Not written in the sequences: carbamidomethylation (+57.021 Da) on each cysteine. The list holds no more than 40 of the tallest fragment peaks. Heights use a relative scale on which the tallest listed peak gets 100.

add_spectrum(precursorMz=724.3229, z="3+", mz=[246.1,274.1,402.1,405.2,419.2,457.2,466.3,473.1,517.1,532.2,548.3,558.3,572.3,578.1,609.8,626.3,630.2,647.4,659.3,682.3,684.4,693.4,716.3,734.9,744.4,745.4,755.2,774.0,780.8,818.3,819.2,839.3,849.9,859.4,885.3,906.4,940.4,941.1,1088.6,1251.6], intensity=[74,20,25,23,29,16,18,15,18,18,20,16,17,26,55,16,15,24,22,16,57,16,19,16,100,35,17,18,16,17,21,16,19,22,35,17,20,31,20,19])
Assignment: CLQAGCDDYDTKPVEFPR, confident, 99%
Modified residues: only the fixed ones; Formula: C92H139N25O32S2; Precursor mass error: +0.4 ppm; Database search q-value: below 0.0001; Source protein: Response regulator receiver protein (Tery_4000, Q10XK1); Position in protein: 93-110; Species: Trichodesmium erythraeum; Measured neutral mass: 2169.947 Da
Peak labels: a2 at 246.1; b2 at 274.1; b3 at 402.1; y3 at 419.2; b4 at 473.1; y4 at 548.3; y10²⁺ at 626.3; y5 at 647.4; y6 at 744.4; y6+i at 745.4; y14²⁺ at 849.9; y15²⁺ at 885.3; y16-H2O²⁺ at 940.4; y9 at 1088.6; y10 at 1251.6

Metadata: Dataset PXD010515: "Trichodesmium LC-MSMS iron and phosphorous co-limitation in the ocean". The sample was obtained from Trichodesmium erythraeum IMS101. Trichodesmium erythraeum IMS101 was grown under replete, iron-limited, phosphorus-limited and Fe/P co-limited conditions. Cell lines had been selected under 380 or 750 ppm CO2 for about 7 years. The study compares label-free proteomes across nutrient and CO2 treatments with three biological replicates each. The digest was prepared with trypsin. Mass spectrometer used: Orbitrap Fusion. Fragment tolerance: 0.5 m/z.